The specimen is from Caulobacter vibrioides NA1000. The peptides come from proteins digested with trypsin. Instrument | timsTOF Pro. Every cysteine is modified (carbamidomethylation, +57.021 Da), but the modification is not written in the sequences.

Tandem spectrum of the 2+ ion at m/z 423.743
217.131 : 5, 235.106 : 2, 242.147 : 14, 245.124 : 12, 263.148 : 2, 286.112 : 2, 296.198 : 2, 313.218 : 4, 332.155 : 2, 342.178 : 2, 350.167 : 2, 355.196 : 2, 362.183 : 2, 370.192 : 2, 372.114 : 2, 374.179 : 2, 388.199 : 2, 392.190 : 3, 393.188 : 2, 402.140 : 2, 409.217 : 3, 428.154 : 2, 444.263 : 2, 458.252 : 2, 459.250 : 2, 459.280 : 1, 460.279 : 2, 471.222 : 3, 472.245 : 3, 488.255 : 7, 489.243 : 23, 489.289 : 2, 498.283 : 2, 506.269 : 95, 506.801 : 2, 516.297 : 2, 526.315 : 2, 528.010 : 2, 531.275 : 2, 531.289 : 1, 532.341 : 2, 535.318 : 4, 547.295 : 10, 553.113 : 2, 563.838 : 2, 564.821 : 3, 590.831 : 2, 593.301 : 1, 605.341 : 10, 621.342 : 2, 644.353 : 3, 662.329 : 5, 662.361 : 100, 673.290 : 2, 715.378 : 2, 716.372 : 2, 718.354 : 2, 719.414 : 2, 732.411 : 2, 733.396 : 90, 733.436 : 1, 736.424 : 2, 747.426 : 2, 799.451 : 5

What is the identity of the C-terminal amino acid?
R (arginine).

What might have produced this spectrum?
1) IAGVPFSR | 99%

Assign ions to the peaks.
ion	m/z
internal-FS	235.106
b3	242.147
y2-NH3	245.124
y3-NH3	392.190
y3	409.217
y4-H2O	488.255
y4-NH3	489.243
y4	506.269
y5	605.341
y6-H2O	644.353
y6	662.361
y7-H2O	715.378
y7-NH3	716.372
y7	733.396

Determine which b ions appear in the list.
b3.

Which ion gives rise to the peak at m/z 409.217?
That's y3 at m/z 409.217, in other words the last 3 residues (FSR), charge 1+.

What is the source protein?
Probable glycine dehydrogenase (decarboxylating) subunit 1 (gcvPA, B8H4V4), residues 404 to 411.

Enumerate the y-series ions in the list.
y3, y4, y5, y6 and y7.